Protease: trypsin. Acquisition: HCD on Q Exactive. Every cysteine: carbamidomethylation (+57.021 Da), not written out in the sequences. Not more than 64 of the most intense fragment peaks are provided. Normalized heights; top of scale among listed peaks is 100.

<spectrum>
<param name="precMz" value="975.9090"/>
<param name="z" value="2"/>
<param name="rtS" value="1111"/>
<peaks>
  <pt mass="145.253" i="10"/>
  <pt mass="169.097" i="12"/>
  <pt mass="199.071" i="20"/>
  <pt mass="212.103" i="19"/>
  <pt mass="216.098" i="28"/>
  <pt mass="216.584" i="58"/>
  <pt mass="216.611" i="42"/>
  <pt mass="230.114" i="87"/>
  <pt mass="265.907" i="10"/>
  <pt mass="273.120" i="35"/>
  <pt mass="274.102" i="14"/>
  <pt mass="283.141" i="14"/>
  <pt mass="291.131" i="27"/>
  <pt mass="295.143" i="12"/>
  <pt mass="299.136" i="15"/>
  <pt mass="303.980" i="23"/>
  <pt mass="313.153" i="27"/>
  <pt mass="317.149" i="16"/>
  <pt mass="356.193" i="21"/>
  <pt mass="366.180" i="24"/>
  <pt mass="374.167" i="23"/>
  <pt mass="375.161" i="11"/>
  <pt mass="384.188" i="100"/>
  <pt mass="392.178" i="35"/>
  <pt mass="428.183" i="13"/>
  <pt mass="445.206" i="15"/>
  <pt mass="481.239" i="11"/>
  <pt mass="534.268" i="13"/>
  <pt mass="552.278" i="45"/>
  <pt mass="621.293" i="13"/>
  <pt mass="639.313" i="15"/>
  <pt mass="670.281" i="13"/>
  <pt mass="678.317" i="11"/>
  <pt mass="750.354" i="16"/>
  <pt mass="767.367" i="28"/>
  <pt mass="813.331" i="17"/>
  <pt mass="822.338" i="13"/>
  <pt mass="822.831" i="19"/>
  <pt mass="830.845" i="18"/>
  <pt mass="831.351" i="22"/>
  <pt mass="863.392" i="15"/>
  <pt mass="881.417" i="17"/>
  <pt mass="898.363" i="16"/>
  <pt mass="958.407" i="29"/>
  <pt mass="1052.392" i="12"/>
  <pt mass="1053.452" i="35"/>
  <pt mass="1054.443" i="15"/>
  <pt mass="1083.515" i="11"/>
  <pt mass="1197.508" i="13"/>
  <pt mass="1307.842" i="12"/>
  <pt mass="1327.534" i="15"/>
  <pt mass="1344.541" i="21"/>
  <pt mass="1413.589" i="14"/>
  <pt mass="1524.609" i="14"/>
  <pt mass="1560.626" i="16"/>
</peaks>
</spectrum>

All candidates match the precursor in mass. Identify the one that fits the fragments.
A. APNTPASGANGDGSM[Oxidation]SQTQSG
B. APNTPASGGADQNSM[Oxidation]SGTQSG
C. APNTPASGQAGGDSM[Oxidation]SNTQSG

Best fit: A

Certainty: 0.99
Annotated peaks: b2 169.097, internal PN 212.103, internal NT 216.098, internal QT 230.114, y3-H2O 273.120, y3-NH3 274.102, b3 283.141, y3 291.131, internal PNT-H2O 295.143, internal PNT 313.153, a4 356.193, b4-H2O 366.180, y4-H2O 374.167, b4 384.188, y4 392.178, internal SQTQ 445.206, b5 481.239, b6-H2O 534.268, b6 552.278, b7-H2O 621.293, b7 639.313, b8-H2O 678.317, b9-NH3 750.354, b9 767.367, b10-H2O 863.392, b10 881.417, y9 898.363, y11-H2O 1052.392, b12 1053.452, b14 1197.508, b15-NH3 1327.534, b15 1344.541, b16-H2O 1413.589